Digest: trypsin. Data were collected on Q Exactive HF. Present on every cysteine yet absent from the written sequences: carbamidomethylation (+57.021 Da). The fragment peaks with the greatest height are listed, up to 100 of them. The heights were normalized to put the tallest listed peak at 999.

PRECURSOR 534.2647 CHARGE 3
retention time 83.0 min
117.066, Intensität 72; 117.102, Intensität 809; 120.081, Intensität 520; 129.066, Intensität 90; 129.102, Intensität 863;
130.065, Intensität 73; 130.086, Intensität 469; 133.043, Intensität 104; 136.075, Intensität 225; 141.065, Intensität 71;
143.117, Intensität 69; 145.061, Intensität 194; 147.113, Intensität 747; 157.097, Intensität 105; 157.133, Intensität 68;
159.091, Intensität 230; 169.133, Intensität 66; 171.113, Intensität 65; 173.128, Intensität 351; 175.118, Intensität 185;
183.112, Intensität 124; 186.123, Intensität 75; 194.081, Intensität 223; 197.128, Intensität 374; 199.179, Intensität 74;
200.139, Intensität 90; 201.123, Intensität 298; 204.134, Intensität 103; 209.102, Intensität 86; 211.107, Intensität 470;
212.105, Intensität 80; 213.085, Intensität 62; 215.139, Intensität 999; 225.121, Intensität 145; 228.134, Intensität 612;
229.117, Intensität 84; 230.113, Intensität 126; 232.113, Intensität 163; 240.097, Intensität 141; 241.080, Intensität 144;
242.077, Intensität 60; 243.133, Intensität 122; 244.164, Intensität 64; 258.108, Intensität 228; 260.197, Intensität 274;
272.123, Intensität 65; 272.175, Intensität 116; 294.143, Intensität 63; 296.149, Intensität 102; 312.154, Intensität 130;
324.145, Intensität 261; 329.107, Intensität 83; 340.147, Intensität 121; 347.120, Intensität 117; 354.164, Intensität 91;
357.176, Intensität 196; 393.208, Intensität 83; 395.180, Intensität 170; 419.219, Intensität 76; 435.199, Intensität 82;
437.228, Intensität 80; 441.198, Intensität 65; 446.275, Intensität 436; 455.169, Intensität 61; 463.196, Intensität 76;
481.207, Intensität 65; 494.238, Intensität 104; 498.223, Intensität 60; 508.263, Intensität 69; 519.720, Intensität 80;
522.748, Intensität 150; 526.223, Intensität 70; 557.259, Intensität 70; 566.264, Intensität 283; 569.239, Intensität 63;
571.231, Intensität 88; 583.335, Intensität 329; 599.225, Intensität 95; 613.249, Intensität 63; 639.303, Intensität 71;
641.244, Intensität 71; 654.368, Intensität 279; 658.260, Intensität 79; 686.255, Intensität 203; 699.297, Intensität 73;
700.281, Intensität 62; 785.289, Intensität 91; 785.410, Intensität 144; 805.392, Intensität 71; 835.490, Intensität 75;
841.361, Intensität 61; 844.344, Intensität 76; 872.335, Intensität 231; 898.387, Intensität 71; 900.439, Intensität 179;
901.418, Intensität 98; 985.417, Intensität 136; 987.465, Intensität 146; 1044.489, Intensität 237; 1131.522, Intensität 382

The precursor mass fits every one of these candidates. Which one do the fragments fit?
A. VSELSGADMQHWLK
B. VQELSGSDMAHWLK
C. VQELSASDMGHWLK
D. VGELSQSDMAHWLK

B (VQELSGSDMAHWLK).

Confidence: very high
Annotation: 147.11 [y1], 260.20 [y2], 446.28 [y3], 583.34 [y4], 654.37 [y5], 785.41 [y6], 393.21 [y6^2], 900.44 [y7], 987.47 [y8], 494.24 [y8^2], 1044.49 [y9], 522.75 [y9^2], 1131.52 [y10], 566.26 [y10^2], 228.13 [b2], 357.18 [b3], 129.10 [y1-18], 130.09 [y1-17], 557.26 [y10-18^2], 211.11 [b2-17], 340.15 [b3-17], 200.14 [a2], 347.12 [int(SGSD)], 395.18 [int(AHW)], 437.23 [int(HWL)], 455.17 [int(DMAH)], 508.26 [int(AHWL)], 526.22 [int(MAHW)], 159.09 [immonium W]